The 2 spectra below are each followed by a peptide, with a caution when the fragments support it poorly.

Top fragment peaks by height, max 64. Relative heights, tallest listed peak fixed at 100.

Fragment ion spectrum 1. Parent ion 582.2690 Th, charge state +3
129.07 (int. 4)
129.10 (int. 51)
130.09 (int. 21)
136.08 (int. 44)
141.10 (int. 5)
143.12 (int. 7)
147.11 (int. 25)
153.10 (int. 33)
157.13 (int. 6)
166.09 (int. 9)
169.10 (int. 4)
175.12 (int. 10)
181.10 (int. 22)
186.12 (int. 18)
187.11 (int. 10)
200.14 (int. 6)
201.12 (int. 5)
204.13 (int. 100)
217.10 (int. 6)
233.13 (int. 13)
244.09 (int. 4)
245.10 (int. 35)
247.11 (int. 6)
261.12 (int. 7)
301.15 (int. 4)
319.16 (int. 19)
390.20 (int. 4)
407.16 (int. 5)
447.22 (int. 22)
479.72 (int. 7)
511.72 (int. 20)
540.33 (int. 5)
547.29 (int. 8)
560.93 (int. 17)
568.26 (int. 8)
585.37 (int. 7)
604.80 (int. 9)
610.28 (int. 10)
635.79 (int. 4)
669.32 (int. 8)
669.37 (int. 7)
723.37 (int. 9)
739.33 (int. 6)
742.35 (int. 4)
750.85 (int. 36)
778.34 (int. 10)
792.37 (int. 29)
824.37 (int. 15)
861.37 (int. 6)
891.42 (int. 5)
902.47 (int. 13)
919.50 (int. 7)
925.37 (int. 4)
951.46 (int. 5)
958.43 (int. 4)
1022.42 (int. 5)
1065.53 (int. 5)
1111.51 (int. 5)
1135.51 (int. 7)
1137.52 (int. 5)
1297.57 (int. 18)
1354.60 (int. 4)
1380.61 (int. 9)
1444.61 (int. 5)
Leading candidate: PM(+15.99)YEDRVDLYGADGK
ID confidence: moderate, 75%
Other candidates: n/a
Marked peaks: {"int. GA": 129.07, "y1-H2O": 129.10, "y1-NH3": 130.09, "Y immonium": 136.08, "y1": 147.11, "b2-CH4SO": 181.10, "y2-H2O": 186.12, "y2-NH3": 187.11, "y2": 204.13, "a2": 217.10, "int. GAD": 244.09, "b2": 245.10, "y3-H2O": 301.15, "y3": 319.16, "y4": 390.20, "int. YGAD": 407.16, "y5": 447.22, "b8++": 511.72, "y10++": 547.29, "precursor-CH4SO+++": 560.93, "b9++": 568.26, "y11++": 604.80, "y6": 610.28, "y12++": 669.32, "y7": 723.37, "y13++": 750.85, "y14-CH4SO++": 792.37, "y14++": 824.37, "b8-CH4SO": 958.43, "b8": 1022.42, "b9": 1135.51}

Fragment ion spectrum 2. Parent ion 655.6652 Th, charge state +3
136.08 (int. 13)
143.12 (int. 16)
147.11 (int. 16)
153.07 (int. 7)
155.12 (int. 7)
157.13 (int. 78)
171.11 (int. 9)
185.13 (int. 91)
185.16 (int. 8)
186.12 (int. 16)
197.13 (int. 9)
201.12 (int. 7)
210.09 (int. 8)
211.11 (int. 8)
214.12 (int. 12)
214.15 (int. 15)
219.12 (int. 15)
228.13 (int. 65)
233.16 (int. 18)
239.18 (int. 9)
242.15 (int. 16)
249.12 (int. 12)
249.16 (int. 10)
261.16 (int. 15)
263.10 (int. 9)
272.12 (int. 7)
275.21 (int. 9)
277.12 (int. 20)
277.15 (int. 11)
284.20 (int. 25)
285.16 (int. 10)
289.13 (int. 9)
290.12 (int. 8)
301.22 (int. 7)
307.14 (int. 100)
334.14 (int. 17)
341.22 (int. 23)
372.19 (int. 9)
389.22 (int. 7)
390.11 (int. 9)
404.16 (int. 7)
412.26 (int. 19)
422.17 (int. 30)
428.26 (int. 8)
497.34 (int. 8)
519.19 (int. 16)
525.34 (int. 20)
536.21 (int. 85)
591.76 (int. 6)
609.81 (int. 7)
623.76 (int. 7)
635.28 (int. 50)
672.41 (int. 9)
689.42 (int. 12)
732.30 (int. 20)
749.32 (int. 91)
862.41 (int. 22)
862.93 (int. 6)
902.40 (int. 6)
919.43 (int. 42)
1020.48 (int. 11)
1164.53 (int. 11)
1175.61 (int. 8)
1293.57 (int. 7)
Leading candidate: ALVQLFEGSTGLNVNDC(+57.02)K
ID confidence: moderate, 75%
Other candidates: n/a
Marked peaks: {"int. GL-CO": 143.12, "y1": 147.11, "a2": 157.13, "int. GL": 171.11, "b2": 185.13, "int. NV-CO": 186.12, "int. NV": 214.12, "int. QL-CO": 214.15, "int. VQ": 228.13, "int. LF-CO": 233.16, "int. QL": 242.15, "int. FE-CO": 249.12, "int. LF": 261.16, "int. FE": 277.12, "b3": 284.20, "int. GLN": 285.16, "y2-H2O": 289.13, "y2-NH3": 290.12, "y2": 307.14, "int. FEG": 334.14, "int. LVQ": 341.22, "int. QLF": 389.22, "int. NDC(+57.02)": 390.11, "y3-H2O": 404.16, "b4": 412.26, "y3": 422.17, "a5": 497.34, "y4-NH3": 519.19, "b5": 525.34, "y4": 536.21, "y5": 635.28, "b6": 672.41, "y6-NH3": 732.30, "y6": 749.32, "y7": 862.41, "y8-NH3": 902.40, "y8": 919.43, "y9": 1020.48, "y11": 1164.53, "y12": 1293.57}

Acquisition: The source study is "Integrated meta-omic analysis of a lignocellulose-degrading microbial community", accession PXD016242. The sample: organism: SEM1b microbial consortium (Ruminiclostridium thermocellum, Coprothermobacter proteolyticus, Methanothermobacter thermautotrophicus and others); material: cells from culture; medium: spruce cellulose medium; time: 23 h. The protein sample was treated with trypsin for digestion. Instrument used: Q Exactive. Fragmentation used: HCD.